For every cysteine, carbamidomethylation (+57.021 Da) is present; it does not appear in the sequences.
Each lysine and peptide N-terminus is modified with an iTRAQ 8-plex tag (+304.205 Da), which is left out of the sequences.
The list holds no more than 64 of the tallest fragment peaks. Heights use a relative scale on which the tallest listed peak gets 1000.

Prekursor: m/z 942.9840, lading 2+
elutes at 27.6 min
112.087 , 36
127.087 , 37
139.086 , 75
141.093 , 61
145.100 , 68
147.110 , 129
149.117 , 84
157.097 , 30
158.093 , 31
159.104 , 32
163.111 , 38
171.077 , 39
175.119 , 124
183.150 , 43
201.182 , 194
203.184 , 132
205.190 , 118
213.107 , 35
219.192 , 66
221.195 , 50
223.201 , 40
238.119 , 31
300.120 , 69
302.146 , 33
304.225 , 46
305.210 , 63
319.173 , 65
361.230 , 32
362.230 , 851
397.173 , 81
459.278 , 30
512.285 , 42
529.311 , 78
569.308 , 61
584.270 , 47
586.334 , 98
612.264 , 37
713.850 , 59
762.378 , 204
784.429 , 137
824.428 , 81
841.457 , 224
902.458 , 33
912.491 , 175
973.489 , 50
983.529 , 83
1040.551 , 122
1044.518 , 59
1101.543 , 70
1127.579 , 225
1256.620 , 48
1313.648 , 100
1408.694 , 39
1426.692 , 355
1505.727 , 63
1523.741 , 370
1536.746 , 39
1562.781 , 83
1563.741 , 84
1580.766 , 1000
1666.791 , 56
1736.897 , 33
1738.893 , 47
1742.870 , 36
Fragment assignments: 112.087 -> Imm-R-NH3, 158.093 -> y1-NH3, 171.077 -> P[Oxidation]G internal, 175.119 -> y1, 300.120 -> P[Oxidation]GE internal, 302.146 -> y3-NH3, 305.210 -> intact tag, 319.173 -> y3, 362.230 -> b1, 397.173 -> PP[Oxidation]GE internal, 512.285 -> y5-NH3, 529.311 -> y5, 569.308 -> y6-NH3, 586.334 -> y6, 713.850 -> y16++, 762.378 -> y17++, 784.429 -> y8, 824.428 -> y9-NH3, 841.457 -> y9, 902.458 -> b7, 912.491 -> y10, 973.489 -> b8, 983.529 -> y11, 1040.551 -> y12, 1044.518 -> b9, 1101.543 -> b10, 1127.579 -> y13, 1256.620 -> y14, 1313.648 -> y15, 1408.694 -> y16-H2O, 1426.692 -> y16, 1505.727 -> y17-H2O, 1523.741 -> y17
Proposed peptide: GPP[Oxidation]GESGAAGPTGPIGSR
Confidence in the match: 0.90
Also possible: none close
Precursor mass error: -5.8 ppm
Explained intensity: 60%
Bonds covered: 14 of 17
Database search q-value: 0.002
Measured neutral mass: 1883.953 Da

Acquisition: Material from Capra hircus was analysed. The protease used was trypsin. Mass spectrometer: Q Exactive HF.